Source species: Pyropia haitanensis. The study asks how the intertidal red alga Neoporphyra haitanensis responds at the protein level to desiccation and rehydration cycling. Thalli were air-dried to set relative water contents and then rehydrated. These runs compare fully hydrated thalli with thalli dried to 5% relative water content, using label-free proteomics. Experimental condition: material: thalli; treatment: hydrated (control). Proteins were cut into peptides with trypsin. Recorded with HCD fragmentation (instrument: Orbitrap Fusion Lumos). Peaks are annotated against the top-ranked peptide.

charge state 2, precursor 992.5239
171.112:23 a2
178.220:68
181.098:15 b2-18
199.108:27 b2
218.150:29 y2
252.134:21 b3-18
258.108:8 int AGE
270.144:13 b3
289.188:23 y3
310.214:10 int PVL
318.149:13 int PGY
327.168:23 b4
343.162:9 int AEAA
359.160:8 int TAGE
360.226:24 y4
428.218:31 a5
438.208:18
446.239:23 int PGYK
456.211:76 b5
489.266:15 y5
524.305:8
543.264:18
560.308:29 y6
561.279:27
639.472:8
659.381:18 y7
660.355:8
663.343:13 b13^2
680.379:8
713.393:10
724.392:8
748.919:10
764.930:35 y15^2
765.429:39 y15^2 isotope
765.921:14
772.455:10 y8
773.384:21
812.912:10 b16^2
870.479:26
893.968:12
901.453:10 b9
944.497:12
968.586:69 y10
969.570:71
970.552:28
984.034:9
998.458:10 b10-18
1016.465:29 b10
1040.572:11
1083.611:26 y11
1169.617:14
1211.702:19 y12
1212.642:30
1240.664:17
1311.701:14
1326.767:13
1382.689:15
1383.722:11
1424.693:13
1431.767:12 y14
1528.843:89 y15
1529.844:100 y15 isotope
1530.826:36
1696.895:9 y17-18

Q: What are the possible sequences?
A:
1. PTAGEPGYKDPVLVAEAAAK (very strong, 99%)